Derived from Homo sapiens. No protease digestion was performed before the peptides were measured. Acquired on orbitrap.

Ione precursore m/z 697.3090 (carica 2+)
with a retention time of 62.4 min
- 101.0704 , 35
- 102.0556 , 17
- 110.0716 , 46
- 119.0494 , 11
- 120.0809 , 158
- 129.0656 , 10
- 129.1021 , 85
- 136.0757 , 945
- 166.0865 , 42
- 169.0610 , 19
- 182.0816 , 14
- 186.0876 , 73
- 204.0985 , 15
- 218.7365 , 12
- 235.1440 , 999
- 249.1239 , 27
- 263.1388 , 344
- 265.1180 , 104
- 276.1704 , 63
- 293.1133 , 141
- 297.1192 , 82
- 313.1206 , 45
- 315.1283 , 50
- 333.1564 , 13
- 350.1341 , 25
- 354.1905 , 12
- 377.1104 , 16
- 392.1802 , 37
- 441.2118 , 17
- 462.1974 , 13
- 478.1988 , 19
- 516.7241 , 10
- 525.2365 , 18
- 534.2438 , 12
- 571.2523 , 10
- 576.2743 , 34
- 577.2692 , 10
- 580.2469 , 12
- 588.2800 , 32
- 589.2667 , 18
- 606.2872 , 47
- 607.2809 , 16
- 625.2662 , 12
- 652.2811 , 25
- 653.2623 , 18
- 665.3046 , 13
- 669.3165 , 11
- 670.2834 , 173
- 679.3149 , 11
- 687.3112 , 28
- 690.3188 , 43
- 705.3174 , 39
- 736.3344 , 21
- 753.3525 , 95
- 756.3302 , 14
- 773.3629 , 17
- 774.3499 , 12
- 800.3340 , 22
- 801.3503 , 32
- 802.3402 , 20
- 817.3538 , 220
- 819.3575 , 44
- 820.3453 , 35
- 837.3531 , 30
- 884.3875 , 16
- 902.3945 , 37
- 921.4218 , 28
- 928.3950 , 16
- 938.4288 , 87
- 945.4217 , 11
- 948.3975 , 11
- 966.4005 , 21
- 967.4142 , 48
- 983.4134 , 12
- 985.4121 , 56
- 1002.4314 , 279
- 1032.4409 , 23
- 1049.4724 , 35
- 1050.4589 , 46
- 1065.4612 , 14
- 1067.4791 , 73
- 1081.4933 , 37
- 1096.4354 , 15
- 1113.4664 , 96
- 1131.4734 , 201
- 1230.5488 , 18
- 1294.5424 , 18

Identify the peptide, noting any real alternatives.
1) VYEGQFKDNM[Oxidation]F (confidence 99%)

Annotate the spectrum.
m/z 101.0704: imm Q
m/z 102.0556: imm E
m/z 120.0809: imm F
m/z 136.0757: imm Y
m/z 166.0865: y1
m/z 186.0876: GQ internal
m/z 235.1440: a2
m/z 249.1239: y2-CH4SO
m/z 263.1388: b2
m/z 265.1180: YE-CO internal
m/z 276.1704: FK internal
m/z 293.1133: YE internal
m/z 297.1192: EGQ-H2O internal
m/z 313.1206: y2
m/z 315.1283: EGQ internal
m/z 333.1564: GQF internal
m/z 350.1341: YEG internal
m/z 377.1104: DNM[Oxidation] internal
m/z 392.1802: b3
m/z 462.1974: EGQF internal
m/z 577.2692: b5
m/z 606.2872: y5-CH4SO
m/z 652.2811: y5-H2O
m/z 653.2623: y5-NH3
m/z 665.3046: precursor-CH4SO(2+)
m/z 670.2834: y5
m/z 753.3525: y6-CH4SO
m/z 800.3340: y6-NH3
m/z 817.3538: y6
m/z 928.3950: y7-NH3
m/z 938.4288: y8-CH4SO
m/z 945.4217: y7
m/z 985.4121: y8-NH3
m/z 1002.4314: y8
m/z 1067.4791: y9-CH4SO
m/z 1081.4933: b9
m/z 1113.4664: y9-H2O
m/z 1131.4734: y9
m/z 1230.5488: y10-CH4SO
m/z 1294.5424: y10

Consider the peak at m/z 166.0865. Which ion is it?
It is y1 at m/z 166.0865: the last residue (F), charge 1+.

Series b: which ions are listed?
b2, b3, b5 and b9.